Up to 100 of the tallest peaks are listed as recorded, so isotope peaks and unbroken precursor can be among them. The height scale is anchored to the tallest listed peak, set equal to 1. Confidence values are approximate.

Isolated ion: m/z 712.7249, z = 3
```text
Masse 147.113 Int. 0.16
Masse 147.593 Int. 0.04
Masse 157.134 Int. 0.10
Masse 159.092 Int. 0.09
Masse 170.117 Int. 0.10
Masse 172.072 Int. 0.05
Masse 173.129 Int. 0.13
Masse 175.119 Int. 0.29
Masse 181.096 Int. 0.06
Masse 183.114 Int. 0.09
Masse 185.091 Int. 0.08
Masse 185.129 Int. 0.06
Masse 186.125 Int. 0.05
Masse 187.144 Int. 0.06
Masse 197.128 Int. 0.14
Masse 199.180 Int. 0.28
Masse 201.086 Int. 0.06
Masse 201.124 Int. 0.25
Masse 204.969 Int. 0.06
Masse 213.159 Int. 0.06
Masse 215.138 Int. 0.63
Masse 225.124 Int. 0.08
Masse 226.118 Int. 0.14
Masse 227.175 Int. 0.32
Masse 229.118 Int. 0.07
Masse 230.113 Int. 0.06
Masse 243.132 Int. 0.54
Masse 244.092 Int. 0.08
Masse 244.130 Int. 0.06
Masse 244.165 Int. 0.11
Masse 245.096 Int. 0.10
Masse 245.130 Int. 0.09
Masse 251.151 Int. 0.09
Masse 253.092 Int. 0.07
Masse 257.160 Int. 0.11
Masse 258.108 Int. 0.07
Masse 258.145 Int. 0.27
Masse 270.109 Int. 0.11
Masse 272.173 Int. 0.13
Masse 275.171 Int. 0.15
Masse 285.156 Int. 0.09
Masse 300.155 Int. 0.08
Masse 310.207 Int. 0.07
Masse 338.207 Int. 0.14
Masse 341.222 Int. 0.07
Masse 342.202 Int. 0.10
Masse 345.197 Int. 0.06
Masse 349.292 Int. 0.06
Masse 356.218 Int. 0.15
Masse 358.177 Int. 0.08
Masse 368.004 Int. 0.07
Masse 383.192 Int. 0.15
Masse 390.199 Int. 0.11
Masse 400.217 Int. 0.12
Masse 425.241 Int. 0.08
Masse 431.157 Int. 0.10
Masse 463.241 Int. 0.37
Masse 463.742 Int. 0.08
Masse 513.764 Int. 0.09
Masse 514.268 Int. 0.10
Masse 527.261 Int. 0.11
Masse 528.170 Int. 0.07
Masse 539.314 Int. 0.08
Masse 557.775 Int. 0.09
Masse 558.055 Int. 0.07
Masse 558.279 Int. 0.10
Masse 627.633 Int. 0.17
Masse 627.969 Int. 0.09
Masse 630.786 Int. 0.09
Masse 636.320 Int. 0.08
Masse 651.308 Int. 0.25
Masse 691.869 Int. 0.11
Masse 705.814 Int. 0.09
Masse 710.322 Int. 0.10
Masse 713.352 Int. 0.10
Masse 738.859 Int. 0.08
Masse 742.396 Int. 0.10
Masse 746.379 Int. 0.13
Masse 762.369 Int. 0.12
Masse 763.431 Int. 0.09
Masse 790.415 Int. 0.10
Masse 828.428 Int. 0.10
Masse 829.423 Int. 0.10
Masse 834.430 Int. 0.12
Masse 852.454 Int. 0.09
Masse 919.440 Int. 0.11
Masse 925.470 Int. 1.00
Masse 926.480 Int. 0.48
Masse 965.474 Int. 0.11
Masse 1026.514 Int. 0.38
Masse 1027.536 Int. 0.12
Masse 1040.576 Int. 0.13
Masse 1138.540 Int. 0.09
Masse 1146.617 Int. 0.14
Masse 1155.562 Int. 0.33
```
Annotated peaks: y1 = 147.113, a2 = 215.138, b2-H2O = 225.124, b2 = 243.132, y2-H2O = 257.160, y2-NH3 = 258.145, y2 = 275.171, b3-H2O = 338.207, int LLD = 342.202, b3 = 356.218, y3 = 390.199, int LDK[+43.0058] = 400.217, y8 2+ = 463.241, y8 2+ 13C = 463.742, y9 2+ = 513.764, y9 2+ 13C = 514.268, y4 = 527.261, int PSTLHD = 651.308, y7 = 828.428, y14 2+ = 834.430, y8 = 925.470, y8 13C = 926.480, y9 = 1026.514, y10-NH3 = 1138.540, y10 = 1155.562
Candidate sequences:
  ELLLDK[+43.0058]LLETPSTLHDQK (confidence 99%)
Modifications: carbamylation on K6
Molecular formula: C94H158N24O32
Theoretical neutral mass: 2135.1474 Da
Protein's organism: Homo sapiens
Observed mass: 2135.153 Da

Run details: The material is from Homo sapiens. Experimental condition: strain: LoVo. Digestion enzyme: trypsin. Fragment ions were generated by HCD.